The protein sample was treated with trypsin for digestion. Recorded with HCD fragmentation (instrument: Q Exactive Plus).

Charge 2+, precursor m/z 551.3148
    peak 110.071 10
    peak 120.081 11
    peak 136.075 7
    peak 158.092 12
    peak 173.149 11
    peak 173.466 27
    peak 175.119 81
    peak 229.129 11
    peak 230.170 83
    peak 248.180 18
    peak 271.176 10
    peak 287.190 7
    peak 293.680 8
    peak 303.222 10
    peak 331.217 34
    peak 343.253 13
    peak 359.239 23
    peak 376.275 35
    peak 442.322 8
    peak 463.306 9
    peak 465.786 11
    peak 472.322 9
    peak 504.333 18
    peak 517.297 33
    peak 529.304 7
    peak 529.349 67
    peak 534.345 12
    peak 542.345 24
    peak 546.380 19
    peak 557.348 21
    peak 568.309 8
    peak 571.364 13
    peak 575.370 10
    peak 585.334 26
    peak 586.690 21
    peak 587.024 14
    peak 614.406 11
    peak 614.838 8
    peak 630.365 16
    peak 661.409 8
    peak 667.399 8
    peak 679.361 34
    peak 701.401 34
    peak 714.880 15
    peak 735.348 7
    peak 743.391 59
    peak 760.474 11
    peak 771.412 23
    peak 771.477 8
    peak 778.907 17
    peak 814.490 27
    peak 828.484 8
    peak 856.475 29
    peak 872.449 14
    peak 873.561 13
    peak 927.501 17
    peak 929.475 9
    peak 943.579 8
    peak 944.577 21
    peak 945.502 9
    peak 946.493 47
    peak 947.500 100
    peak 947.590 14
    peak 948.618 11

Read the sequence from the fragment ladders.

The precursor ion at m/z 551.3148 carries charge 2+, so its neutral mass is 1100.615 Da.

From the C-terminus, the y series, with water plus one proton (19.018) as its origin:
y1 175.119: +156.101 = R
y3 359.239: +184.120 = maybe A + L/I; order not shown
y5 585.334: +226.095 = maybe E + P; order not shown
y6 771.412: +186.078 = W
MH+ - last y ion: 330.21 = T with the terminal +229.16

The b series is read from the N-terminus and starts from a proton (1.007):
b1 331.217: +330.210 = T with the terminal +229.16
b2 517.297: +186.080 = W
b4 743.391: +226.094 = maybe E + P; order not shown
b5 856.475: +113.084 = L/I
What is left from the last b ion to MH+ less water: 227.14 = maybe A + R, or L/I + N, or Q + V; order not shown

b 856.475 plus y 175.119 differs from the neutral mass plus two protons by 71.04 = A

What the steps support is (tmt)-TW{226.094}LAR; they leave the rest open. L = Leu or Ile.

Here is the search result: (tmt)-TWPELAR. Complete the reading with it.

PE weighs 226.095, for the gap of 226.094.
Total: 1100.618 Da calculated, 1100.615 Da from the precursor.

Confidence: probable, 95%
Assignments: 175.119 y1, 359.239 y3, 585.334 y5, 771.412 y6, 331.217 b1, 517.297 b2, 743.391 b4, 856.475 b5, 158.092 y1-NH3, 229.129 y2-NH3, 568.309 y5-NH3, 303.222 a1, 828.484 a5, 230.170 whole tag